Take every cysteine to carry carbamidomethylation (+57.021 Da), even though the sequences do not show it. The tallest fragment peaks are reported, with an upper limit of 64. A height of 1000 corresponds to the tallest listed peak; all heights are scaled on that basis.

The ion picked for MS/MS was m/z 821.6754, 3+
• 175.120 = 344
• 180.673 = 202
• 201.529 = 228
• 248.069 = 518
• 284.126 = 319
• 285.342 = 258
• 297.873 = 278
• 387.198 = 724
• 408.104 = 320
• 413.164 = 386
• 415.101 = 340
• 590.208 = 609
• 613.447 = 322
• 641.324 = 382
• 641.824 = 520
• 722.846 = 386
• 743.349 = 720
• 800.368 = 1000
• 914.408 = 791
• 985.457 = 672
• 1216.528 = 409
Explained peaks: 175.120: y1 +R, 387.198: y3 +PD, 743.349: y6 +PVC, 800.368: y7 +G, 914.408: y8 +N, 985.457: y9 +A, 1216.528: y11 +CA, 248.069: b2 +SC, 408.104: b3 +C, 590.208: b5-H2O, 284.126: internal PGE, 413.164: internal PGEE
Match: SCCTVNPGEELCAANGPVCPDR 90%
Mods: only the fixed ones; Formula: C96H155N31O37S4; Backbone bonds with an ion: 9 of 21; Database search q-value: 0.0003; Neutral mass: 2462.004 Da; Order taken from the database: S1-C2, T4-L11, C12-A13, P17-C19, P20-D21

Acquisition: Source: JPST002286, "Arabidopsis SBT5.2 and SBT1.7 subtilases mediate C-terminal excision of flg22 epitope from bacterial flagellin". The enzyme used for digestion was trypsin. Fragmentation by HCD; spectra measured on Q Exactive.